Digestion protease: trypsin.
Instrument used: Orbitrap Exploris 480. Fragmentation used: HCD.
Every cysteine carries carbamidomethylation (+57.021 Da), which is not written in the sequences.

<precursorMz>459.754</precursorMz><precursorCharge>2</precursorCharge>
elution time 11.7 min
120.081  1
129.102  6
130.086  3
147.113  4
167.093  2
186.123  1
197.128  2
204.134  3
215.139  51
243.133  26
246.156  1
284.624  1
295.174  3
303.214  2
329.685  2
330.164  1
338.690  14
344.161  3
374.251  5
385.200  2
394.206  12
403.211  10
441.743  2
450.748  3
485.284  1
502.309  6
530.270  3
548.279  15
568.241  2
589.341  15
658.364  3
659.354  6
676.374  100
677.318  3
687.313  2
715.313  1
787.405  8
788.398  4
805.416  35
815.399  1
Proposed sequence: LESSQARK, secure, 99%
PTMs: none
Chemical formula: C37H67N13O14
Intensity explained: 84%
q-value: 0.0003
Observed mass: 917.493 Da
Order taken from the database: none
Ions assigned: 147.113 y(1), 303.214 y(2), 374.251 y(3), 502.309 y(4), 589.341 y(5), 295.174 y(5)++, 676.374 y(6), 338.690 y(6)++, 805.416 y(7), 403.211 y(7)++, 243.133 b(2), 330.164 b(3), 129.102 y(1)-H2O, 130.086 y(1)-NH3, 485.284 y(4)-NH3, 658.364 y(6)-H2O, 329.685 y(6)-H2O++, 787.405 y(7)-H2O, 394.206 y(7)-H2O++, 215.139 a(2), 450.748 precursor-H2O++